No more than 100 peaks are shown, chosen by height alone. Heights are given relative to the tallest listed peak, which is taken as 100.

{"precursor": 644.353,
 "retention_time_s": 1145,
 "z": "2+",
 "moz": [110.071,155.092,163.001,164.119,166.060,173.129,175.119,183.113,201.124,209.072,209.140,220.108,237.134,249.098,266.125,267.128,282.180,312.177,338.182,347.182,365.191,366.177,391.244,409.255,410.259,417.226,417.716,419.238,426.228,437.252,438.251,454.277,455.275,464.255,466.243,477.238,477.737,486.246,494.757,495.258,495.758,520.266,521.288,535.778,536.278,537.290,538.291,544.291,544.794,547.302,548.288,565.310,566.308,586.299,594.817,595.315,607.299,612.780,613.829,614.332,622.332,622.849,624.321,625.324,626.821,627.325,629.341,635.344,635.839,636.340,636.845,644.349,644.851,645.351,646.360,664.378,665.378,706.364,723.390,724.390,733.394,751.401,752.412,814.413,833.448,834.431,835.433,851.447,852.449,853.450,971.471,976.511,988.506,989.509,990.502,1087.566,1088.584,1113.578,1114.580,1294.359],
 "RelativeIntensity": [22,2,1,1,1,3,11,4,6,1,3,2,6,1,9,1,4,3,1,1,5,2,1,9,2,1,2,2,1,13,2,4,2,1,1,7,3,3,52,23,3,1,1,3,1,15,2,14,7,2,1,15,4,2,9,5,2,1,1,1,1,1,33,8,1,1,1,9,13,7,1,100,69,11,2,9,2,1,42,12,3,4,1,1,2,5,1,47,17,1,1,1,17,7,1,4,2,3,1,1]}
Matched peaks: 175.12 y1; 312.18 y2; 537.29 y4; 624.32 y5; 723.39 y6; 851.45 y7; 426.23 y7++; 988.51 y8; 494.76 y8++; 1087.57 y9; 544.29 y9++; 594.82 y10++; 201.12 b2; 437.25 b4; 565.31 b5; 664.38 b6; 1113.58 b10; 520.27 y4-NH3; 607.30 y5-NH3; 706.36 y6-NH3; 417.23 y7-H2O++; 417.72 y7-NH3++; 971.47 y8-NH3; 486.25 y8-NH3++; 535.78 y9-NH3++; 586.30 y10-NH3++; 183.11 b2-H2O; 282.18 b3-H2O; 419.24 b4-H2O; 547.30 b5-H2O; 548.29 b5-NH3; 733.39 b7-H2O; 173.13 a2; 409.26 a4; 635.34 parent-H2O++; 635.84 parent-NH3++; 644.35 parent++; 209.14 internal-VH-CO; 237.13 internal-VH; 266.13 internal-HQ; 338.18 internal-TVH; 365.19 internal-VHQ; 466.24 internal-TVHQ; 110.07 immonium H; 267.13 internal-HQ 13C; 410.26 a4 13C; 438.25 b4 13C; 495.26 y8++ 13C; 495.76 y8++ 13C2; 536.28 y9-NH3++ 13C; 538.29 y4 13C; 544.79 y9++ 13C; 566.31 b5 13C; 595.32 y10++ 13C; 625.32 y5 13C; 636.34 parent-NH3++ 13C; 636.85 parent-NH3++ 13C2; 644.85 parent++ 13C; 645.35 parent++ 13C2; 665.38 b6 13C; 724.39 y6 13C; 852.45 y7 13C; 853.45 y7 13C2; 989.51 y8 13C; 1114.58 b10 13C
Candidates, best first:
1. VTVHQVSPQHR [very high, 99%]
Molecular formula: C55H90N20O16
Monoisotopic mass: 1286.6844 Da
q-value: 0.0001
Organism: Rattus norvegicus
Precursor neutral mass: 1286.691 Da

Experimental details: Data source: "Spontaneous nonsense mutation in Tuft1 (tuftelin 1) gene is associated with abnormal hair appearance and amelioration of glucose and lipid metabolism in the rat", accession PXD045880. The sample was taken from Rattus norvegicus. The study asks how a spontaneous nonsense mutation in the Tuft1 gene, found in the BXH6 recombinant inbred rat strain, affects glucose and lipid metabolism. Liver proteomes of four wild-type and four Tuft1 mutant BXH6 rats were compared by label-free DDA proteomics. The sample: strain: BXH6 recombinant inbred; material: liver; genotype: Tuft1 nonsense mutant. The digesting enzyme was trypsin. Spectra were recorded on Orbitrap Exploris 480 using HCD fragmentation.